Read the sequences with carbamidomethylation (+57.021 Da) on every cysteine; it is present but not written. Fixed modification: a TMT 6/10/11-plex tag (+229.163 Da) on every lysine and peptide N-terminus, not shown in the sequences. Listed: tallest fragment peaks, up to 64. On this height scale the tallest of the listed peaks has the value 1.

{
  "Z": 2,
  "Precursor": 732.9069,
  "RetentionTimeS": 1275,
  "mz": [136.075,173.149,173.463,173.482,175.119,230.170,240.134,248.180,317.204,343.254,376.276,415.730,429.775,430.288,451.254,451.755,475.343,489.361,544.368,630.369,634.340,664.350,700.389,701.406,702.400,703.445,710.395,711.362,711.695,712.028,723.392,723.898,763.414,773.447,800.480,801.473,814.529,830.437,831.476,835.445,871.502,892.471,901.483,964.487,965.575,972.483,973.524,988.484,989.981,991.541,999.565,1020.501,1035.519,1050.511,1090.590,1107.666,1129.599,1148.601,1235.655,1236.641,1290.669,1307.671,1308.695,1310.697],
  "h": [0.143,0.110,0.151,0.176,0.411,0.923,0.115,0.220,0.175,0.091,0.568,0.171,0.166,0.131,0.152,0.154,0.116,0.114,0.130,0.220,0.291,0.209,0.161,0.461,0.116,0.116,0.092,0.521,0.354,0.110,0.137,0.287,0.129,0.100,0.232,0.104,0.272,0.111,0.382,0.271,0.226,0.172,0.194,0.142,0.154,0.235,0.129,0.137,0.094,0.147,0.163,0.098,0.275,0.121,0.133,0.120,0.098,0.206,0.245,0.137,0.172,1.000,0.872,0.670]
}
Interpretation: SLAEAVAQYQR
Confidence: confident
Theoretical neutral mass: 1463.7935 Da | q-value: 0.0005 | Protein: Dihydrolipoamide acetyltransferase component of pyruvate dehydrogenase complex (CHLRE_04g228350v5, A0A2K3DUS0) | Protein positions: 334-344
Ions assigned: 175.12 = y1, 835.45 = y7, 964.49 = y8, 1035.52 = y9, 1148.60 = y10, 317.20 = b1, 430.29 = b2, 630.37 = b4, 701.41 = b5, 800.48 = b6, 871.50 = b7, 999.57 = b8, 723.90 = p-H2O^2, 136.08 = immonium Y, 230.17 = cleaved tag

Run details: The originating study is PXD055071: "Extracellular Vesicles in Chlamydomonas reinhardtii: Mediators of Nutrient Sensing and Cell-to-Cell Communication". The sample was obtained from Chlamydomonas reinhardtii. Sample conditions: material: extracellular vesicles from culture medium. Cleaved with trypsin. Mass spectrometer Orbitrap Fusion, fragmentation HCD.